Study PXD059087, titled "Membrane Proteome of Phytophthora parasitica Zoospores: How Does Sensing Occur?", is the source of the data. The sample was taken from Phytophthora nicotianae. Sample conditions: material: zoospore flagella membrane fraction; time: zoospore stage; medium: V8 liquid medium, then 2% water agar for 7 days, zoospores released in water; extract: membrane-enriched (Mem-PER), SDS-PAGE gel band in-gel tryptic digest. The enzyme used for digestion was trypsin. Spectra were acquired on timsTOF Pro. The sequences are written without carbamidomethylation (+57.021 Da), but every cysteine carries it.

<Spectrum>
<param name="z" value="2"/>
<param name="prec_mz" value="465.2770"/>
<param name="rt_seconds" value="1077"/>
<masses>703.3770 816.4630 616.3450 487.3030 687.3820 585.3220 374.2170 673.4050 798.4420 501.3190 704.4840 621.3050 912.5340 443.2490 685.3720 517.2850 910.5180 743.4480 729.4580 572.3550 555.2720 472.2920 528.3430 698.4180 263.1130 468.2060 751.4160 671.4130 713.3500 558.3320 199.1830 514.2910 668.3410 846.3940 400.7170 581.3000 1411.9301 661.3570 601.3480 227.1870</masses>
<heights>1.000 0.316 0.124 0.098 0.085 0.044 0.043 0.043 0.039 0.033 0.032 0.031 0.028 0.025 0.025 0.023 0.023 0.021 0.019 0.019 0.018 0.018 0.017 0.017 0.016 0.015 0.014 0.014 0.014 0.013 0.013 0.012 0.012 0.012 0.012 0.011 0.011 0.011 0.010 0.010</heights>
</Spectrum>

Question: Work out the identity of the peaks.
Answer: y4+ at 374.2170, y5+ +L at 487.3030, y6+ +E at 616.3450, y7+ +S at 703.3770, y8+ +L at 816.4630, b4+ at 443.2490, b7+ +LAA at 698.4180, y7-H2O+ at 685.3720, a2+ at 199.1830

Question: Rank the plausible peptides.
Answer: ILSELAAGR [99%]

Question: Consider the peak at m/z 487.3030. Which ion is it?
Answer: m/z 487.3030 corresponds to y5+, i.e. the last 5 residues (LAAGR), charge 1+.

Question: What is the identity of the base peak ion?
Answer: m/z 703.3770, ion y7+, the last 7 residues (SELAAGR), charge 1+.